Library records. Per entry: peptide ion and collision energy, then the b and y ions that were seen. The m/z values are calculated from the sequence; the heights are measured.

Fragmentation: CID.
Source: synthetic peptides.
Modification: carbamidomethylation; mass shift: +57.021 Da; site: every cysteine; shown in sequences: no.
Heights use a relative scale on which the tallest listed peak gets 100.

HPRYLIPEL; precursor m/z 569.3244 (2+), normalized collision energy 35
    780.452 [100] (b6)
    358.197 [66] (y3)
    503.777 [33] (b8++)
    1000.583 [14] (y8)
    439.256 [8] (b7++)
    500.795 [6] (y8++)
    667.367 [6] (b5)
    471.281 [5] (y4)
    235.119 [4] (b2)
    391.220 [4] (b3)
    903.530 [4] (y7)
    261.145 [2] (y2)
    554.283 [2] (b4)
    1006.547 [2] (b8)

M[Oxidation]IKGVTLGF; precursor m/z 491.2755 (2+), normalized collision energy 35
    759.443 [100] (b7)
    816.465 [65] (b8)
    223.108 [59] (y2)
    408.736 [43] (b8++)
    166.086 [35] (y1)
    646.359 [30] (b6)
    336.192 [21] (y3)
    545.312 [19] (b5)
    437.239 [16] (y4)
    721.424 [14] (y7)
    223.625 [6] (b4++)
    261.127 [6] (b2)
    593.329 [4] (y6)
    380.225 [3] (b7++)
    389.222 [3] (b3)
    417.758 [1] (y8++)

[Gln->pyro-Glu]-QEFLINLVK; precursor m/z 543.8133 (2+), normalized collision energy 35
    473.308 [100] (y4)
    614.318 [67] (b5)
    586.392 [54] (y5)
    501.234 [50] (b4)
    241.082 [30] (b2)
    940.514 [17] (b8)
    841.445 [9] (b7)
    388.150 [8] (b3)
    423.776 [6] (y7++)
    699.476 [5] (y6)
    246.181 [4] (y2)
    359.265 [4] (y3)
    728.361 [3] (b6)
    488.297 [1] (y8++)
    846.545 [1] (y7)

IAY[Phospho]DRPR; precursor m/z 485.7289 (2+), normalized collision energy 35
    786.329 [100] (y5)
    429.187 [96] (y6++)
    428.158 [93] (b3)
    393.668 [78] (y5++)
    543.185 [77] (b4)
    857.367 [48] (y6)
    272.172 [35] (y2)
    699.286 [26] (b5)
    185.128 [15] (b2)
    175.119 [4] (y1)
    796.339 [3] (b6)

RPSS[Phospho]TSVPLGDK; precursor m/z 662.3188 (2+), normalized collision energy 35
    529.298 [100] (y5)
    254.161 [83] (b2)
    1070.477 [51] (y10)
    983.445 [26] (y9)
    609.239 [25] (b5)
    795.340 [21] (b7)
    816.446 [13] (y8)
    319.161 [11] (y3)
    715.398 [11] (y7)
    628.366 [9] (y6)
    589.266 [7] (b11++)
    1177.525 [5] (b11)
    262.140 [4] (y2)
    341.193 [4] (b3)
    1005.477 [4] (b9)
    1062.498 [4] (b10)
    432.245 [3] (y4)
    584.268 [3] (y11++)
    446.700 [2] (b8++)
    492.226 [2] (y9++)
    503.242 [2] (b9++)
    531.753 [2] (b10++)
    696.271 [2] (b6)
    358.203 [1] (y7++)
    535.742 [1] (y10++)
    1167.529 [1] (y11)

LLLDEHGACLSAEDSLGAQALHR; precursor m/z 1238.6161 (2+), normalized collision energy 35
    952.532 [100] (y9)
    1524.700 [55] (b14)
    1755.844 [38] (y17)
    1354.671 [37] (y13)
    946.955 [35] (y18++)
    1011.477 [35] (y19++)
    1067.559 [25] (y10)
    1627.786 [24] (y15)
    1267.639 [21] (y12)
    752.416 [18] (y7)
    1196.602 [18] (y11)
    1122.561 [17] (b10)
    1467.755 [17] (y14)
    1409.673 [16] (b13)
    1009.477 [15] (b9)
    1068.990 [15] (y20++)
    849.446 [14] (b8)
    721.388 [12] (b6)
    1698.823 [12] (y16)
    1209.593 [11] (b11)
    1125.532 [9] (y21++)
    865.500 [8] (y8)
    778.409 [7] (b7)
    1280.630 [7] (b12)
    1724.816 [7] (b16)
    624.358 [6] (y5)
    878.426 [6] (y17++)
    1611.732 [6] (b15)
    496.299 [5] (y4)
    695.395 [5] (y6)
    1852.875 [5] (b18)
    1151.560 [4] (b22++)
    1182.074 [4] (y22++)
    1892.903 [4] (y18)
    1980.933 [4] (b19)
    425.262 [3] (y3)
    990.970 [3] (b19++)
    1781.837 [3] (b17)
    677.839 [2] (y13++)
    814.396 [1] (y15++)

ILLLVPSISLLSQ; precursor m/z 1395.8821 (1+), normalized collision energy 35
    844.477 [100] (y8)
    1162.781 [45] (b11)
    1249.813 [36] (b12)
    1049.697 [19] (b10)
    943.546 [13] (y9)
    849.581 [12] (b8)
    936.613 [8] (b9)
    1169.714 [8] (y11)
    552.412 [3] (b5)
    736.497 [3] (b7)
    1056.630 [3] (y10)
    453.344 [2] (b4)
    660.393 [2] (y6)

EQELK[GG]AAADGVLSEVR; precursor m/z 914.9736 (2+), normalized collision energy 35
    1087.574 [100] (y11)
    1016.537 [69] (y10)
    759.436 [68] (y7)
    945.500 [59] (y9)
    603.346 [46] (y5)
    874.463 [43] (y8)
    490.262 [29] (y4)
    1329.712 [25] (y12)
    1070.511 [20] (b9)
    742.373 [15] (b5)
    884.447 [13] (b7)
    813.410 [12] (b6)
    1226.601 [12] (b11)
    1339.685 [12] (b12)
    786.423 [11] (y14++)
    721.902 [10] (y13++)
    955.484 [10] (b8)
    665.360 [9] (y12++)
    403.230 [8] (y3)
    850.452 [6] (y15++)
    1442.796 [6] (y13)
    274.187 [5] (y2)
    702.414 [5] (y6)
    1654.828 [5] (b15)
    387.151 [4] (b3)
    1426.717 [4] (b13)
    1555.760 [4] (b14)
    500.235 [3] (b4)
    778.384 [3] (b14++)
    1571.839 [3] (y14)
    1127.533 [2] (b10)
    827.918 [1] (b15++)

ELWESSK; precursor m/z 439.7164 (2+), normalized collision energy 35
    321.177 [100] (y3)
    450.219 [68] (y4)
    318.653 [55] (y5++)
    636.299 [33] (y5)
    234.145 [13] (y2)
    225.613 [11] (y4++)
    243.134 [6] (b2)
    147.113 [4] (y1)

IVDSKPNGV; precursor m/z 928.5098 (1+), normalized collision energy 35
    601.330 [100] (y6)
    543.314 [75] (b5)
    415.219 [51] (b4)
    386.203 [37] (y4)
    716.357 [25] (y7)
    811.431 [14] (b8)
    514.298 [13] (y5)
    754.409 [10] (b7)
    328.187 [9] (b3)
    640.366 [8] (b6)
    815.426 [4] (y8)